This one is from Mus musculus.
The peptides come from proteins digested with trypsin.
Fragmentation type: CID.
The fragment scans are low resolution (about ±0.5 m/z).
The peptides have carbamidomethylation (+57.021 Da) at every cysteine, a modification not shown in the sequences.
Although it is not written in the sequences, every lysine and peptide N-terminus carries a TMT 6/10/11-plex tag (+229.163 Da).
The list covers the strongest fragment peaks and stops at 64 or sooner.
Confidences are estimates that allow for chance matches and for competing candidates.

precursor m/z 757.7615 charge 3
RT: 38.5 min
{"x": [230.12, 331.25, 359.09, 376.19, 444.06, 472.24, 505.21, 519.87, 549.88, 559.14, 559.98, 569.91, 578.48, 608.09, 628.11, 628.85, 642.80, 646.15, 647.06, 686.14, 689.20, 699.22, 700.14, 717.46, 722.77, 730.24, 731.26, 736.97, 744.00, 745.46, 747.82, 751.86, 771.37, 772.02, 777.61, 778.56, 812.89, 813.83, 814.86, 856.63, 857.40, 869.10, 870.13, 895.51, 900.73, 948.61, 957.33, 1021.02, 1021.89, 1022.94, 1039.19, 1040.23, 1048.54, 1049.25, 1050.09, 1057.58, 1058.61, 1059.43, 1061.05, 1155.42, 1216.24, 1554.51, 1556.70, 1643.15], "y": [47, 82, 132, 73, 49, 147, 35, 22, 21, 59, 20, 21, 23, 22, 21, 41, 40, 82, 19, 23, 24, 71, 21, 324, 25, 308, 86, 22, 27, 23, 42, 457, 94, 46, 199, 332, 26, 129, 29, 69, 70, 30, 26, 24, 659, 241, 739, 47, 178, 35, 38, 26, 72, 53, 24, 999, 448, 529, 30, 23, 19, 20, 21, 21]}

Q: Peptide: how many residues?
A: Peptide length = 17 residues.

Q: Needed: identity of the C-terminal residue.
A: Lysine (K).

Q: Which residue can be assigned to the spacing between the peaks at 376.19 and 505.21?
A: Gap: 129.02 | Match: glutamate (E) | Residue mass: 129.04

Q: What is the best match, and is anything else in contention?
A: EISSAPSSQVGIRPQEK (confidence 99%)

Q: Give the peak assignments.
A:
331.25 → a1
359.09 → b1
376.19 → y1
472.24 → b2
505.21 → y2
549.88 → b9-H2O^2
559.14 → b3
559.98 → b3 13C
578.48 → y8^2
646.15 → b4
647.06 → b4 13C
686.14 → y10^2
699.22 → b5-H2O
700.14 → b5-H2O 13C
717.46 → b5
730.24 → y4
731.26 → y4 13C
751.86 → precursor-H2O^3
771.37 → b13^2
777.61 → y12^2
813.83 → y13^2
900.73 → y15^2
948.61 → b16^2
957.33 → y16^2
1155.42 → y8

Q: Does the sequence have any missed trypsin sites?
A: No missed sites.